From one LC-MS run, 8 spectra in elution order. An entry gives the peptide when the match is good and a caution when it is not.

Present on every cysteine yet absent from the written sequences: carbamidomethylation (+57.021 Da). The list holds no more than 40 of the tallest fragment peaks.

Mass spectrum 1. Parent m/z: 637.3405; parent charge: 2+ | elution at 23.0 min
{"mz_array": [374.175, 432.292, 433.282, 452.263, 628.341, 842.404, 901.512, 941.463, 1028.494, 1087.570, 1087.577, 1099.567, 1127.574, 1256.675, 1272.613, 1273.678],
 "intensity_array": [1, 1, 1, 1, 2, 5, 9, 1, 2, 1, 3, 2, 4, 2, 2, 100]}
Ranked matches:
1) SVADPTRN[+0.9840]VSVK (highly likely)
Bonds covered: 6 of 11
Fragment ions: 628.34 (precursor-H2O++) | 842.40 (b8) | 901.51 (y8) | 941.46 (b9) | 1028.49 (b10) | 1087.58 (y10) | 1127.57 (b11) | 1273.68 (precursor)

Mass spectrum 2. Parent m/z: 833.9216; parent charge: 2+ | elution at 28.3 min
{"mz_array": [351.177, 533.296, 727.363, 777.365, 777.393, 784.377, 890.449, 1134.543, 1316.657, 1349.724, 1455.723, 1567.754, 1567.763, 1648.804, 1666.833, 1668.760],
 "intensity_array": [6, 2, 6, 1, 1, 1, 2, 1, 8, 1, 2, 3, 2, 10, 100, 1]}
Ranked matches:
1) VNHPSEILEDGQ[+0.9840]TVK (highly likely)
Bonds covered: 6 of 14
From protein: Small ribosomal subunit protein bS1 (D1631_12990, A0A3M7L991)
Fragment ions: 351.18 (b3) | 533.30 (y5) | 727.36 (y13++) | 777.37 (y7) | 777.39 (b7) | 784.38 (y14++) | 890.45 (y8) | 1134.54 (b10) | 1316.66 (y12) | 1567.76 (y14) | 1666.83 (precursor)

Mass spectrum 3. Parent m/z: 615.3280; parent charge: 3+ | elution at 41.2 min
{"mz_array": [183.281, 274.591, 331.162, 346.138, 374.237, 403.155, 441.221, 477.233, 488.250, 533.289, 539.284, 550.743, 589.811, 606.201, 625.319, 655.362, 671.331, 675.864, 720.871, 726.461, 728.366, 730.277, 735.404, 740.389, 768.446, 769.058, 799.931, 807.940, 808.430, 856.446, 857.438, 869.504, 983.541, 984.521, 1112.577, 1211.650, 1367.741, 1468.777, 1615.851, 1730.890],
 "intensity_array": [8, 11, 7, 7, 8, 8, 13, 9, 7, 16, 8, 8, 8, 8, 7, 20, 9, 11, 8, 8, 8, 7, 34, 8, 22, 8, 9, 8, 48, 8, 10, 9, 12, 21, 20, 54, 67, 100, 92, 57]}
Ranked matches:
1) LDFTGVVQ[+0.9840]NTITNHKR (about even)
2) LDFTGVVQN[+0.9840]TITNHKR (less likely)
From protein: RHS repeat-associated core domain-containing protein (D1632_15395, A0A3M7L9P9)
Fragment ions for the first candidate: 477.23 (b4) | 655.36 (y5) | 675.86 (y12-NH3++) | 768.45 (y6) | 808.43 (y14++) | 857.44 (y15-NH3++) | 869.50 (y7) | 983.54 (y8) | 1112.58 (y9) | 1211.65 (y10) | 1367.74 (y12) | 1468.78 (y13) | 1615.85 (y14) | 1730.89 (y15)

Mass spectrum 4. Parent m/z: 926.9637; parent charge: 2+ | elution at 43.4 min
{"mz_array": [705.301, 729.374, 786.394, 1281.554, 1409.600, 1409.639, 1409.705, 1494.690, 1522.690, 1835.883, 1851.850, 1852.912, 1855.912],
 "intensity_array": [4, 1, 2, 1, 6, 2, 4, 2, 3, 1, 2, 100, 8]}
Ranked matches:
1) TLNDMRQ[+0.9840]EYEQLIAK (more likely than not)
2) TLNDMRQEYEQ[+0.9840]LIAK (less likely)
Fragment ions for the first candidate: 705.30 (b11++) | 1281.55 (b10) | 1409.60 (b11) | 1409.71 (y11) | 1494.69 (a12) | 1522.69 (b12) | 1852.91 (precursor)

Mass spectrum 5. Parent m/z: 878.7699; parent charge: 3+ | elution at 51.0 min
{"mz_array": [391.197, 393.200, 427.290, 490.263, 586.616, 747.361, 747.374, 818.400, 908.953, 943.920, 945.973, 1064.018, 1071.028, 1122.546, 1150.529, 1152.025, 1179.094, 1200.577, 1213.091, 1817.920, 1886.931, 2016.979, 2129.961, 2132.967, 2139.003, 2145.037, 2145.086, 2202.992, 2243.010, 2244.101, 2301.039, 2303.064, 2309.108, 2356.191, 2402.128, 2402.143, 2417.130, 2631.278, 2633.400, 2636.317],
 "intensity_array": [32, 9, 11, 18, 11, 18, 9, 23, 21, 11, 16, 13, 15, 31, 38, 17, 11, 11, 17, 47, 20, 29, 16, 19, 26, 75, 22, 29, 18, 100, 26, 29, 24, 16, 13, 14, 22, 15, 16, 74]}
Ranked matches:
1) NYIVQEAPIMEPELQ[+0.9840]AKFPEMR (about even)
Fragment ions: 391.20 (b3) | 490.26 (b4) | 747.36 (b6) | 818.40 (b7) | 908.95 (y15++) | 1064.02 (y18-H2O++) | 1122.55 (y19++) | 1179.09 (y20++) | 2016.98 (y17) | 2145.04 (y18) | 2244.10 (y19)

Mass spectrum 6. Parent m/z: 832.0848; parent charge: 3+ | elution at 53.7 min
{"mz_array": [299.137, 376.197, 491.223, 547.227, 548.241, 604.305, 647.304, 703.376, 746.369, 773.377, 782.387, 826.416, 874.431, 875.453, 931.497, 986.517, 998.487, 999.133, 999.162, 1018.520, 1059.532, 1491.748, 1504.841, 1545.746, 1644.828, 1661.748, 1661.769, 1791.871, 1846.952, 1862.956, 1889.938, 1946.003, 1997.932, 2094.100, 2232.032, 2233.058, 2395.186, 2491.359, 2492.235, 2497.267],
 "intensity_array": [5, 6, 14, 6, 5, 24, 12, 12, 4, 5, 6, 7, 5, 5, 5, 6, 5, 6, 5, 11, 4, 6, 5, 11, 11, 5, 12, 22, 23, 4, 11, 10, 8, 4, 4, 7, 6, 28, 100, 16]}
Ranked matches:
1) VGDEFVVSSAKN[+0.9840]IESVEVIDGSGR (more likely than not)
2) VGDEFVVSSAKNIESVEVIDGSGR via the M+1 peak (less likely)
Fragment ions for the first candidate: 376.20 (y4) | 491.22 (y5) | 548.24 (b5) | 604.31 (y6) | 647.30 (b6) | 703.38 (y7) | 746.37 (b7) | 773.38 (b15-H2O++) | 782.39 (b15++) | 826.42 (precursor-NH3+++) | 931.50 (y9) | 1018.52 (y10) | 1545.75 (b15-H2O) | 1644.83 (b16-H2O) | 1791.87 (b17) | 2094.10 (y20) | 2395.19 (y23)

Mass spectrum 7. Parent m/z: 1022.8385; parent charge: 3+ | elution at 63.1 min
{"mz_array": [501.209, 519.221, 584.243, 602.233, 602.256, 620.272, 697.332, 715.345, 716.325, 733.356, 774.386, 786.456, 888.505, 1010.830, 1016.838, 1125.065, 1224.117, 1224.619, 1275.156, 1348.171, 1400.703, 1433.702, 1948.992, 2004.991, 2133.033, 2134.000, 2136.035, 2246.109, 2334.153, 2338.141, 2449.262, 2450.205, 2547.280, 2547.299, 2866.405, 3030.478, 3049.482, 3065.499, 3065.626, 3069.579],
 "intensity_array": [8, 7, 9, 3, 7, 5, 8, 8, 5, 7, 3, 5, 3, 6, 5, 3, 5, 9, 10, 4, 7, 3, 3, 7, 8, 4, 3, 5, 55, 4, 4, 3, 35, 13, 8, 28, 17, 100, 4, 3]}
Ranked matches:
1) EAGNFTISLEGTEGLFSN[+0.9840]GQAIYLYDKK (about even)
2) EAGNFTISLEGTEGLFSNGQ[+0.9840]AIYLYDKK (less likely)
From protein: T9SS C-terminal target domain-containing protein (D1632_04965, A0A3M7LFJ5)
Fragment ions for the first candidate: 501.21 (b5-H2O) | 519.22 (b5) | 602.26 (b6-H2O) | 620.27 (b6) | 715.35 (b7-H2O) | 716.33 (b7-NH3) | 733.36 (b7) | 774.39 (y13++) | 1016.84 (precursor-H2O+++) | 1224.12 (y22++) | 1224.62 (y22++ isotope) | 1348.17 (y24++) | 1400.70 (y12) | 1433.70 (y26++) | 2004.99 (y18) | 2134.00 (y19) | 2334.15 (y21) | 2866.41 (y26)

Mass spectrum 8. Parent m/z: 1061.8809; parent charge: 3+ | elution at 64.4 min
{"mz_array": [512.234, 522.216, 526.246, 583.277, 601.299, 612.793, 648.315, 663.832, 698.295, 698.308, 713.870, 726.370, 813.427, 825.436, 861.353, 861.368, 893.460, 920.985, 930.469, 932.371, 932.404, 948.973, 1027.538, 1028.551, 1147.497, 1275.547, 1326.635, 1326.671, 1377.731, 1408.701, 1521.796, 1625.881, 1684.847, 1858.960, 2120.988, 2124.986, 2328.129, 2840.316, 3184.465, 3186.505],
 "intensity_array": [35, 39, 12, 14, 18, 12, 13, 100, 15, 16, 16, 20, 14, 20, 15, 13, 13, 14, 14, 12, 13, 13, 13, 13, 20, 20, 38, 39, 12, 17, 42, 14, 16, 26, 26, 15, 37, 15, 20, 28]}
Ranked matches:
1) ILVSSPNTNTPITGTFNVPADAFVSLTDYK via the M+1 peak (about even)
2) ILVSSPNTNTPITGTFN[+0.9840]VPADAFVSLTDYK (less likely)
Fragment ions for the first candidate: 526.25 (y4) | 601.30 (int. PADAFV) | 663.83 (y12++) | 726.37 (y6) | 825.44 (y7) | 1027.54 (b10) | 1028.55 (b10 isotope) | 1326.67 (y12) | 1377.73 (b14-H2O) | 1408.70 (y13-NH3) | 1625.88 (b16-H2O) | 2840.32 (y27-NH3)

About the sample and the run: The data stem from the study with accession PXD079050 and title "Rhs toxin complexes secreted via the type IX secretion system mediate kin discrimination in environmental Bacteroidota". The material is from Chryseobacterium nematophagum. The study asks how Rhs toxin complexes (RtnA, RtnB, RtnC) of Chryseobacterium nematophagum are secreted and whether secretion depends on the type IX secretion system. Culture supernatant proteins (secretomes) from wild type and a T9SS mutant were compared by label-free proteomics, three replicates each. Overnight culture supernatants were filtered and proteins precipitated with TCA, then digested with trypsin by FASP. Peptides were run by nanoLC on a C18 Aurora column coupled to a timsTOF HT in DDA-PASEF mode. Sample conditions: material: culture supernatant (secreted proteins); genotype: wild type; time: overnight culture; extract: TCA precipitation. enzyme=trypsin. Mass spectrometer used: timsTOF HT.